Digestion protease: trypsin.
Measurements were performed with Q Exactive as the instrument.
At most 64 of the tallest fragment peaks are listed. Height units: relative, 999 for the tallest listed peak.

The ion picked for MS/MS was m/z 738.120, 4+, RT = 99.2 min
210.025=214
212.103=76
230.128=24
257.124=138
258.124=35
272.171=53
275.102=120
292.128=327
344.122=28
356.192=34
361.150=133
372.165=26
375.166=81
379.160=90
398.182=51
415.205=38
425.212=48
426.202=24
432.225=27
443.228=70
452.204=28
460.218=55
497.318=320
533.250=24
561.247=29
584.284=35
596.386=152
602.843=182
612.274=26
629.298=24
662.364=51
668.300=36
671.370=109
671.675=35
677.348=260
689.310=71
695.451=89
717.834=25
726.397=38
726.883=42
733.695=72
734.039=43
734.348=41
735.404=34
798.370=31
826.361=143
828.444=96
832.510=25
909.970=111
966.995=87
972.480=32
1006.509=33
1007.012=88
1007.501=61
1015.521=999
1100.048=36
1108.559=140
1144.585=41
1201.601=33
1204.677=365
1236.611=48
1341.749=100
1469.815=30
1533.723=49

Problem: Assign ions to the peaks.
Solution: 272.171 = y2 +PR; 497.318 = y4 +PK; 596.386 = y5 +V; 695.451 = y6 +V; 832.510 = y7 +H; 1204.677 = y11; 602.843 = y11++; 1341.749 = y12 +H; 671.370 = y12++; 735.404 = y13++ +Q; 828.444 = y14++ +W; 909.970 = y15++ +Y; 966.995 = y16++ +N; 1015.521 = y17++ +P; 677.348 = y17+++; 1108.559 = y18++ +W; 1236.611 = y21++ +ANA; 292.128 = b2 +YQ; 379.160 = b3 +S; 734.348 = b7; 662.364 = y12-H2O++; 726.397 = y13-H2O++; 726.883 = y13-NH3++; 1006.509 = y17-H2O++; 1007.012 = y17-NH3++; 1100.048 = y18-NH3++; 275.102 = b2-NH3; 361.150 = b3-H2O; 460.218 = b4-H2O; 212.103 = PN internal; 230.128 = AW-CO internal; 257.124 = ANA internal; 258.124 = AW internal; 356.192 = VANA internal; 372.165 = NAW internal; 375.166 = PNY internal; 398.182 = WPN internal; 425.212 = TSHV internal; 452.204 = WQH internal; 561.247 = WPNY internal; 826.361 = PNYWQH internal

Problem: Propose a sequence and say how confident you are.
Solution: YQSVANAWPNYWQHPSTSHVVPKPR - very strong

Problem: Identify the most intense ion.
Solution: The ion at m/z 1015.521 is y17++, corresponding to the last 17 residues (PNYWQHPSTSHVVPKPR), charge 2+.

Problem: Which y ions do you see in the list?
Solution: y2, y4, y5, y6, y7, y11, y12, y13, y14, y15, y16, y17, y18 and y21.

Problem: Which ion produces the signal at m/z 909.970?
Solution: m/z 909.970 is y15++: the last 15 residues (YWQHPSTSHVVPKPR), charge 2+.

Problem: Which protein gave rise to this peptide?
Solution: Uncharacterized protein (C3747_258g29, A0A2V2VLX2, Trypanosoma cruzi), residues 140 to 164; it is shared, with other genes numbering 1.